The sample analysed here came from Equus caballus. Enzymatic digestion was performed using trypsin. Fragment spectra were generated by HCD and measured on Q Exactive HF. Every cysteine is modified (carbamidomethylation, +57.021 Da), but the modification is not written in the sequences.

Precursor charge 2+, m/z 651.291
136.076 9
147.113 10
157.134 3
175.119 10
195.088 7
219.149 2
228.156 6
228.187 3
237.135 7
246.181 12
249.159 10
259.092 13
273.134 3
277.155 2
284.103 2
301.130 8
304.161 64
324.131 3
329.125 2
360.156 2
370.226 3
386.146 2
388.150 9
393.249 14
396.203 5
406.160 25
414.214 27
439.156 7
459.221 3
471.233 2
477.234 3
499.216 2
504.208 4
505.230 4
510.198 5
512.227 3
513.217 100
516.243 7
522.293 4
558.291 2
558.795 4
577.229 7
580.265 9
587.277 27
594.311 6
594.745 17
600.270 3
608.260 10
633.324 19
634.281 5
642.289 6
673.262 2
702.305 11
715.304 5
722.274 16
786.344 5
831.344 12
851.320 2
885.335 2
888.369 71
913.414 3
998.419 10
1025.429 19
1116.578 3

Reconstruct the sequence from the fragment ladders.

Given a precursor m/z of 651.291 and a charge of 2+, the neutral mass equals 1300.567 Da.

y series (read from the C-terminus; start 19.018, water plus a proton):
y1 175.119: +156.101 = R
y2 304.161: +129.042 = E
y4 516.243: +212.082 = perhaps D + P (order unknown)
y5 587.277: +71.034 = A
y6 702.305: +115.028 = D
y7 831.344: +129.039 = E
y8 888.369: +57.025 = G
y9 1025.429: +137.060 = H
The last y ion falls 276.15 short of MH+, which corresponds to perhaps L/I + Y (order unknown)

b series read N-terminus first; origin at a proton (1.007):
b2 277.155: +276.148 = perhaps L/I + Y (order unknown)
b3 414.214: +137.059 = H
b4 471.233: +57.019 = G
b6 715.304: +244.071 = perhaps D + E, or M(+15.99) + P (order unknown)
b7 786.344: +71.040 = A
b9 998.419: +212.075 = perhaps D + P (order unknown)
MH+ - H2O - last b ion: 285.15 = perhaps E + R, or V + W (order unknown)

Sequence with mass gaps: (276.148 Da)HGEDA(212.075 Da)ER.

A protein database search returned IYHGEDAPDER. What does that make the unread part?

IY weighs 276.147, for the gap of 276.148.
PD weighs 212.080, for the gap of 212.075.
Its calculated mass is 1300.568 Da, and the precursor gives 1300.567.

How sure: almost certain, 99%
Annotated peaks: 136.076 -> immonium Y, 175.119 -> y1, 195.088 -> internal HG, 249.159 -> a2, 273.134 -> internal YH-CO, 277.155 -> b2, 301.130 -> internal YH, 304.161 -> y2, 324.131 -> internal HGE, 396.203 -> b3-H2O, 414.214 -> b3, 439.156 -> internal HGED, 471.233 -> b4, 499.216 -> y4-NH3, 504.208 -> y9-H2O(2+), 513.217 -> y9(2+), 516.243 -> y4, 587.277 -> y5, 594.745 -> y10(2+), 642.289 -> parent-H2O(2+), 702.305 -> y6, 715.304 -> b6, 786.344 -> b7, 831.344 -> y7, 888.369 -> y8, 998.419 -> b9, 1025.429 -> y9